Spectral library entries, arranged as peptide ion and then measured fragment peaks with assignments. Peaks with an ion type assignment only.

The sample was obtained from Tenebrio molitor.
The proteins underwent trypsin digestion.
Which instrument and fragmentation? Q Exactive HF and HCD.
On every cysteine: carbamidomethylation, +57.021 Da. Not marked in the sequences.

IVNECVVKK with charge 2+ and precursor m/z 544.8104
129.103	100 [y(1)-H2O]
130.087	19 [y(1)-NH3]
147.113	38 [y(1)]
185.165	91 [a(2)]
213.160	35 [b(2)]
275.211	14 [y(2)]
438.731	21 [y(7) 2+]
488.273	17 [y(8) 2+]
503.196	17 [int. VNEC]
633.376	16 [y(5)]
859.444	15 [y(7)-NH3]
876.461	71 [y(7)]
975.523	22 [y(8)]
Match probability: 95%